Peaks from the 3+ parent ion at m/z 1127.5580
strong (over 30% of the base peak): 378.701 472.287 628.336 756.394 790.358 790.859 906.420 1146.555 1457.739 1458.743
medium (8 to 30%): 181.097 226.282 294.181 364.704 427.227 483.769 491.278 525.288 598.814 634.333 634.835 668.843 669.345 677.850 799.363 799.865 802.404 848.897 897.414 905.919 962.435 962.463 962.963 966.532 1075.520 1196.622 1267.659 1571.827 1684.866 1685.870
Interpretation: (+304.21)-ADHQPLTEASY(+79.97)VNLPTIALC(+57.02)NTDSPLR, probability 0.95
Modified residues: a TMTpro tag on the N-terminus, phosphorylation on Y11 and carbamidomethylation on C20; Chemical formula: C137[13C]7H232N37[15N]2O50PS; Theoretical neutral mass: 3379.6444 Da; Error: +2.3 ppm; Intensity explained: 90%; Precursor neutral mass: 3379.652 Da; Order not shown by the fragments: A1-D2, T7-E8, P15-I17, N21-D23, S24-R27
Ions assigned: 1458.743 [y13 13C], 1457.739 [y13], 756.394 [b4], 790.859 [b11-H2O^2+ 13C], 472.287 [y4], 1146.555 [y10], 790.358 [b11-H2O^2+], 628.336 [b3], 378.701 [b4^2+], 799.865 [b11^2+ 13C], 491.278 [b2], 634.835 [b9^2+ 13C], 962.435 [y8], 634.333 [b9^2+], 598.814 [b8^2+], 525.288 [b7-H2O^2+], 962.963 [b14^2+ 13C], 669.345 [b10-H2O^2+ 13C], 677.850 [b10^2+], 1685.870 [y15 13C], 905.919 [b13^2+], 799.363 [b11^2+], 966.532 [b6], 802.404 [y7], 1075.520 [y9], 483.769 [b6^2+], 668.843 [b10-H2O^2+], 897.414 [b13-NH3^2+], 848.897 [b12^2+], 962.463 [b14^2+], 427.227 [b5^2+], 1267.659 [b9], 1684.866 [y15], 1196.622 [b8]

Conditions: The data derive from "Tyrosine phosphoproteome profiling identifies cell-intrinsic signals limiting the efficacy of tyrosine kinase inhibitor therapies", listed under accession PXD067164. The origin of the sample is Homo sapiens. The sample: material: cultured cancer cells; medium: RPMI-1640 with 10% FBS; extract: phosphotyrosine peptide immunoprecipitation then Fe-NTA enrichment. Enzymatic digestion was performed using trypsin. Peptides were fragmented with HCD and the spectra were recorded on Orbitrap Exploris 480.